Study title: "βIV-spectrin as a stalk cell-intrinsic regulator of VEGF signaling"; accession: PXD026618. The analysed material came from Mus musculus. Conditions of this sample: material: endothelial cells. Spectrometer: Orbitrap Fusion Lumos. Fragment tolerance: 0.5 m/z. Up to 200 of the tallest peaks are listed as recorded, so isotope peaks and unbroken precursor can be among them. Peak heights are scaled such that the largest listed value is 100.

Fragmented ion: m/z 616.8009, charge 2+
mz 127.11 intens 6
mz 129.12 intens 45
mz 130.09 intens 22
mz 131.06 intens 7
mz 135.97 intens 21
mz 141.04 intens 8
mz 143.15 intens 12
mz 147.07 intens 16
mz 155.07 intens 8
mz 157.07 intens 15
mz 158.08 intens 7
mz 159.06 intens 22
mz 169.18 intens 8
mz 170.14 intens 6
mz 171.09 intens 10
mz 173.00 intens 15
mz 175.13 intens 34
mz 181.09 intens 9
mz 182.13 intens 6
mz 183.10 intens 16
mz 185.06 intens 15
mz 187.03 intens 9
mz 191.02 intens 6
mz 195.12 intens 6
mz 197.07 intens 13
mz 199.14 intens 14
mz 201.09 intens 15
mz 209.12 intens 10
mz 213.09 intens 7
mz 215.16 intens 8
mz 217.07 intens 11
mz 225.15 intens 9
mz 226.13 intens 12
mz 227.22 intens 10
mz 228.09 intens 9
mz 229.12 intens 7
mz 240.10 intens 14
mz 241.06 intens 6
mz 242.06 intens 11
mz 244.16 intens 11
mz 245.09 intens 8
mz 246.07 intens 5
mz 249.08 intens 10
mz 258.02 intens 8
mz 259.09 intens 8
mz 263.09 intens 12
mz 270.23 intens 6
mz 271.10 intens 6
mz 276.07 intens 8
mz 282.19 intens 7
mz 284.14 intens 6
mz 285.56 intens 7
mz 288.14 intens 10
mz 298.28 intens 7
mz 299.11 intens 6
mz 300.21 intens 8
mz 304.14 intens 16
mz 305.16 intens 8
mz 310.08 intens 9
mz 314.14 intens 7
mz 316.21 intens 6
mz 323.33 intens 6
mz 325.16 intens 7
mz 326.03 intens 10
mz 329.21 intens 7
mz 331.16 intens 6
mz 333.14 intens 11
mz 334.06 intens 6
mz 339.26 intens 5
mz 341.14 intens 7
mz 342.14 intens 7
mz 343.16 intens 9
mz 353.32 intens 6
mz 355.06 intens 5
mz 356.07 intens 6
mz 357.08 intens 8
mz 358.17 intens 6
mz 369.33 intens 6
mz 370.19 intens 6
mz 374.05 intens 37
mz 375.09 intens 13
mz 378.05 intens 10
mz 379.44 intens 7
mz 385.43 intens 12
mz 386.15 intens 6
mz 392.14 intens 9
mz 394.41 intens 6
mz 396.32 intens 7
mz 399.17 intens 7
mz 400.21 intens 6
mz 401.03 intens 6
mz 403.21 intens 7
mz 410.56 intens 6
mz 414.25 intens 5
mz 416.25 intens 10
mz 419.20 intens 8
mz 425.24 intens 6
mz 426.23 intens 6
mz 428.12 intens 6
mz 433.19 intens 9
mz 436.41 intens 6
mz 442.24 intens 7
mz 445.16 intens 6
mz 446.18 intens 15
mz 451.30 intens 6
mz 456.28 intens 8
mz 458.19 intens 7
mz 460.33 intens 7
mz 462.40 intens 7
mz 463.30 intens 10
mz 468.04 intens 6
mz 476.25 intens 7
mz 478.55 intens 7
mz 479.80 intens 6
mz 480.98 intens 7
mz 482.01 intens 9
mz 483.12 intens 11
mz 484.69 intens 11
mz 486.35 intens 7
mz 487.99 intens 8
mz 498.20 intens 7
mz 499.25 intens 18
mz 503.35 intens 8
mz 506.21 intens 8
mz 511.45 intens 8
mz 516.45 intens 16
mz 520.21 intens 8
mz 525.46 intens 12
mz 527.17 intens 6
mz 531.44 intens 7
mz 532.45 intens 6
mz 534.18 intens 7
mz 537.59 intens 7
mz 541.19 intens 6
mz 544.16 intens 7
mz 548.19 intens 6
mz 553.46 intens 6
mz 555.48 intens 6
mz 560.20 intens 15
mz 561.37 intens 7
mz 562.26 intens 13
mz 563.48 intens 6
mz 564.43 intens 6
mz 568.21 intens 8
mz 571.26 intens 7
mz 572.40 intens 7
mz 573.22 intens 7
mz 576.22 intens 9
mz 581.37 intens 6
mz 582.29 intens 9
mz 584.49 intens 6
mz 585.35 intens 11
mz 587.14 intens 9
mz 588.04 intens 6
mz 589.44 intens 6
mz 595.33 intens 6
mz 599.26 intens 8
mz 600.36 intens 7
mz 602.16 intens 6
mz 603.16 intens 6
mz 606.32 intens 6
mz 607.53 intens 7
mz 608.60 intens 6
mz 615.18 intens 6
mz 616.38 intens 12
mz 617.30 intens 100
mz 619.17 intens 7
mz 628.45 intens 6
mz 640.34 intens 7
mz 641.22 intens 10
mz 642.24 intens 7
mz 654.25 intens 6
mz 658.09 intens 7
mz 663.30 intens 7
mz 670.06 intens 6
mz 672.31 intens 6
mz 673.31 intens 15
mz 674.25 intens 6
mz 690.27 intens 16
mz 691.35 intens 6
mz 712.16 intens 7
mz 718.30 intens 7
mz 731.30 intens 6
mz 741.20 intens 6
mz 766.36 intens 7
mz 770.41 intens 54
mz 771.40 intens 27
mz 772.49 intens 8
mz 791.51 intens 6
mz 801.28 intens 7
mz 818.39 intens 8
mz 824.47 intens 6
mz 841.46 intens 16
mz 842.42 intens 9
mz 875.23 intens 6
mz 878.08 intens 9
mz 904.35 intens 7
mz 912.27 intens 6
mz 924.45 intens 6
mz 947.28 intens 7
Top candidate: EDM[+15.9949]APLNLSAR [99%]
Mods: oxidation on M3
Cleavages seen: 5 of 10
From protein: Protein Wiz (Wiz, O88286)
Protein's organism: Mus musculus
Neutral mass: 1231.587 Da
Stretches of unproven order: E1-M3, P5-N7, S9-A10
Fragment assignments: 770.41 is y_7, 374.05 is b_3-H2O, 175.13 is y_1, 771.40 is y_7 isotope, 841.46 is y_8, 673.31 is y_6 or b_6, 446.18 is y_4, 560.20 is b_5 or y_5, 375.09 is b_3-H2O isotope, 217.07 is a_2, 333.14 is y_3, 842.42 is y_8 isotope, 392.14 is b_3